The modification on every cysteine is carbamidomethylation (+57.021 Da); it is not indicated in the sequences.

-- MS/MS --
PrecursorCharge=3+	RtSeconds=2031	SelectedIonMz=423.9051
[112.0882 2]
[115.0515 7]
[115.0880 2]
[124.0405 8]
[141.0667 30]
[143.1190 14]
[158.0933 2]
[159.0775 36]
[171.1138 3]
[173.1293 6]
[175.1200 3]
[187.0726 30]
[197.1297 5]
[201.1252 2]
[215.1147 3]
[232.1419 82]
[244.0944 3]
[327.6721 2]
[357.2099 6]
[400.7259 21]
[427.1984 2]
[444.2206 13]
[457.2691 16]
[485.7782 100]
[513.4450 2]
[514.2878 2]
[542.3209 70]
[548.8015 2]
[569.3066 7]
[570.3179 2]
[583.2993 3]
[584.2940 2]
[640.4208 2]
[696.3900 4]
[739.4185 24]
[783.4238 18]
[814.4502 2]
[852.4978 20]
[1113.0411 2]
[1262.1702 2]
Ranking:
1) GELGISLRPDGR (confidence 0.99)
Mods: none
Error: +7.7 ppm
Matched intensity: 74%
From protein: Phenazine biosynthesis-like domain-containing protein (PBLD, P30039)
Species: Homo sapiens
Precursor neutral mass: 1268.693 Da
Peak labels:
y9++	485.7782
y2	232.1419
y10++	542.3209
a2	159.0775
b2	187.0726
y7++	400.7259
y8++	457.2691
internal-LG-CO	143.1190
y4	444.2206
internal-IS-CO	173.1293
y6++	357.2099
y6-NH3	696.3900
internal-LG	171.1138
y2-NH3	215.1147
y5-NH3	583.2993
y1	175.1200
internal-IS	201.1252
y1-NH3	158.0933
y4-NH3	427.1984
imm R-NH3	112.0882

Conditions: The material is from Homo sapiens. Fragmentation by HCD.